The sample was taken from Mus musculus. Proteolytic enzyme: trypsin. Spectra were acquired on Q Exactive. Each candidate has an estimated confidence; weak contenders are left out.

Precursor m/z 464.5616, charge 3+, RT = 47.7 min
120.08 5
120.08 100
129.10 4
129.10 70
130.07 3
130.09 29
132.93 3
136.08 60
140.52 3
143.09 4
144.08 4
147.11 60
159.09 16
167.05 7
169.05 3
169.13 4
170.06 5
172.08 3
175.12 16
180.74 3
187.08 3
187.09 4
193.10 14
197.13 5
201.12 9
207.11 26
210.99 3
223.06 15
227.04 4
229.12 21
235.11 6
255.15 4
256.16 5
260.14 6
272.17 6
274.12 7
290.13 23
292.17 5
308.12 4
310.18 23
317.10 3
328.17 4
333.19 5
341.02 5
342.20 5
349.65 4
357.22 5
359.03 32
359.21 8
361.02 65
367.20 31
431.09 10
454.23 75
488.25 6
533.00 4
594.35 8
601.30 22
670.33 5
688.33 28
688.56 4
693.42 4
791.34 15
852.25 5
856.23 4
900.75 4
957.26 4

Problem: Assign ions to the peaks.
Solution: 147.11 is y1 | 310.18 is y2 | 367.20 is y3 | 454.23 is y4 | 601.30 is y5 | 688.33 is y6 | 791.34 is y7 | 260.14 is b2 | 359.21 is b3 | 488.25 is b4 | 129.10 is y1-H2O | 130.09 is y1-NH3 | 292.17 is b5-H2O²⁺ | 201.12 is internal VE-CO | 207.11 is internal SF-CO | 229.12 is internal VE | 235.11 is internal SF | 308.12 is internal SGY | 342.20 is internal VEL | 357.22 is internal KVE | 120.08 is immonium F | 136.08 is immonium Y

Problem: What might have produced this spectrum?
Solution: MKVELCSFSGYK, 99%

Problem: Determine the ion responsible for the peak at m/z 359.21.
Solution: It is b3 at m/z 359.21: the first 3 residues (MKV), charge 1+.

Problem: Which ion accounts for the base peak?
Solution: The ion immonium F gives the peak at m/z 120.08; it corresponds to the immonium ion of phenylalanine.

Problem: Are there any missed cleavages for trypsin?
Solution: 1; cleavage was missed after K2.